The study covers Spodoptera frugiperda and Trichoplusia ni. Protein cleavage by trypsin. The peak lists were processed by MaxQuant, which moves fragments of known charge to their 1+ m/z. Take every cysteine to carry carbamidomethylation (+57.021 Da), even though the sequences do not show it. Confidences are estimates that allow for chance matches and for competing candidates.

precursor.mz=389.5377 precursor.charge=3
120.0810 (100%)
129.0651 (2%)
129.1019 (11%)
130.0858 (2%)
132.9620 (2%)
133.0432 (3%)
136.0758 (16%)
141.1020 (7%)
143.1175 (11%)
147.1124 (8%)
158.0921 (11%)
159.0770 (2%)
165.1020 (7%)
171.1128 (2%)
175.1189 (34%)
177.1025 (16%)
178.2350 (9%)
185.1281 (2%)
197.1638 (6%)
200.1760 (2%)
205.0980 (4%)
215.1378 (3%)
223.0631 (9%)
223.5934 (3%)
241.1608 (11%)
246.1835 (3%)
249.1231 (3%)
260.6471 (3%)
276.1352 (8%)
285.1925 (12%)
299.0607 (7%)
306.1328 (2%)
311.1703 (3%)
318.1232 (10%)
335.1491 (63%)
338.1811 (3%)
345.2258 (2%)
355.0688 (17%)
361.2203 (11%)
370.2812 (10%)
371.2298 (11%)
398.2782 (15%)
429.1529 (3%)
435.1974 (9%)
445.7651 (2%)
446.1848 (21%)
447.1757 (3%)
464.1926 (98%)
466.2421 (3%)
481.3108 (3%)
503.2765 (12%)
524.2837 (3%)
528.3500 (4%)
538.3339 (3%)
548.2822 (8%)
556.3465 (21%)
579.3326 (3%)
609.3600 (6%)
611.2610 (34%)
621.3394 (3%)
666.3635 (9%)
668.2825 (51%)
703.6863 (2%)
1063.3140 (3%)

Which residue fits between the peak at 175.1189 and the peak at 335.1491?
Spacing 160.0302 -> cysteine (C) with carbamidomethylation, residue mass 160.0306.

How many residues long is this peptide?
Peptide length = 10 residues.

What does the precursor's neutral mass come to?
In daltons, 1165.591, from (m/z − 1.00728) × 3.

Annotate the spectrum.
mz,ion
175.1189,y(1) +R
335.1491,y(2) +C
464.1926,y(3) +E
611.2610,y(4) +F
306.1328,y(4)++
668.2825,y(5) +G
285.1925,b(3) +KVG
398.2782,b(4) +L
556.3465,b(6) +TG
158.0921,y(1)-NH3
318.1232,y(2)-NH3
446.1848,y(3)-H2O
223.5934,y(3)-H2O++
481.3108,b(5)-H2O
241.1608,b(5)-H2O++
538.3339,b(6)-H2O
200.1760,a(2)
370.2812,a(4)
528.3500,a(6)
143.1175,int. GL-CO
159.0770,int. TG
171.1128,int. GL
177.1025,int. GF-CO
205.0980,int. GF
215.1378,int. LT
371.2298,int. VGLT
120.0810,immonium F
133.0432,immonium C(cam)

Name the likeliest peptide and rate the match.
KVGLTGFECR
Estimated probability: 99%

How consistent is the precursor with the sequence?
From the calculated m/z, 389.5377, an error of -0.1 ppm follows.

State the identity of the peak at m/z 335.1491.
m/z 335.1491 is due to y(2), that is, the last 2 residues (CR), charge 1+.

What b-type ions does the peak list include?
b3, b4 and b6.

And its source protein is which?
SFRICE_026055 (SFRICE_026055, A0A2H1WIB9, Spodoptera frugiperda), residues 187 to 196 (other genes whose proteins hold it: 2).